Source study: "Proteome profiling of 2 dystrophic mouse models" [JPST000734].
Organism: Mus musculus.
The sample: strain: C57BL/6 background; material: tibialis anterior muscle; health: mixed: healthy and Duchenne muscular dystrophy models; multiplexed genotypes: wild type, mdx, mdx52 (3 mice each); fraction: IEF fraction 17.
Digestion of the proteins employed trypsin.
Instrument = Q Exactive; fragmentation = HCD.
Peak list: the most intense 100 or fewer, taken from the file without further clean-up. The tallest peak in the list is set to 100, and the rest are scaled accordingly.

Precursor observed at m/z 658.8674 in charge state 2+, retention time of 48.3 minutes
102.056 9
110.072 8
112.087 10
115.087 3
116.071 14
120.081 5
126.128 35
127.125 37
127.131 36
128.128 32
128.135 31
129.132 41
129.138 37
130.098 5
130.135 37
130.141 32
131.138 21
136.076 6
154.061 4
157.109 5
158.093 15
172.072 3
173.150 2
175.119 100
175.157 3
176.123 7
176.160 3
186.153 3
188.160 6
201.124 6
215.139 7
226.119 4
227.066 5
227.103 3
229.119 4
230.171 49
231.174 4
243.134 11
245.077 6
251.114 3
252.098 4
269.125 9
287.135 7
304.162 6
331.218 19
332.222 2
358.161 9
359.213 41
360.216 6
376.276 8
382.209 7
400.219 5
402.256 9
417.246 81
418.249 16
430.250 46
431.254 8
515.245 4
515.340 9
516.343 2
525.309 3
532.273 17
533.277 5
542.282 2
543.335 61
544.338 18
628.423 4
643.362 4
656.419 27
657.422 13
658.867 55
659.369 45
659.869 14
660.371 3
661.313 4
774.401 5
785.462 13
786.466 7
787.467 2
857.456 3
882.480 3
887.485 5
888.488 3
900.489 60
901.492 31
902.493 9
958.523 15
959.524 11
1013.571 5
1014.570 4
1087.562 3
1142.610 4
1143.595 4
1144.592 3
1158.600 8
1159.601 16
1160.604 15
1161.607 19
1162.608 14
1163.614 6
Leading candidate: (+229.16)-EALIQ(+0.98)DLER (99%)
Chemical formula: C54[13C]4H98N13[15N]O20 | Precursor error: +1.2 ppm | Explained intensity: 86% | Bond coverage: 8 of 8 | Protein match: Myotilin (Myot, Q9JIF9) | Residues: 154-162 | Taxon: Mus musculus | Measured neutral mass: 1315.720 Da
Assignments: 175.119: y1+ | 417.246: y3+ | 543.335: b3+ | 900.489: b6+ | 658.867: precursor++ | 230.171: cleaved tag | 430.250: b2+ | 659.369: precursor++ M+1 | 129.132: tag reporter | 359.213: b1+ | 127.125: tag reporter | 130.135: tag reporter | 129.138: tag reporter | 127.131: tag reporter | 126.128: tag reporter | 130.141: tag reporter | 128.128: tag reporter | 128.135: tag reporter | 901.492: b6+ M+1 | 656.419: b4+ | 131.138: tag reporter | 331.218: a1+ | 544.338: b3+ M+1 | 532.273: y4+ | 418.249: y3+ M+1 | 158.093: y1-NH3+ | 958.523: y8+ | 659.869: precursor++ M+2 | 785.462: b5+ | 657.422: b4+ M+1 | 243.134: int(IQ(+0.98)) | 959.524: y8+ M+1 | 112.087: imm(R-NH3) | 102.056: imm(E) | 515.340: a3+ | 358.161: int(IQ(+0.98)D) | 902.493: b6+ M+2 | 402.256: a2+ | 431.254: b2+ M+1 | 786.466: b5+ M+1 | 176.123: y1+ M+1 | 215.139: int(IQ(+0.98)-CO) | 287.135: y2-NH3+ | 245.077: int(Q(+0.98)D) | 201.124: int(DL-CO) | 304.162: y2+ | 360.216: b1+ M+1 | 157.109: y1-H2O+ | 887.485: y7+ | 1013.571: b7+ | 400.219: y3-NH3+ | 533.277: y4+ M+1 | 774.401: y6+ | 661.313: y5+ | 515.245: y4-NH3+ | 229.119: int(DL) | 1142.610: b8+ | 231.174: cleaved tag M+1 | 628.423: a4+ | 1014.570: b7+ M+1 | 888.488: y7+ M+1 | 660.371: precursor++ M+3 | 882.480: b6-H2O+ | 516.343: a3+ M+1 | 332.222: a1+ M+1 | 787.467: b5+ M+2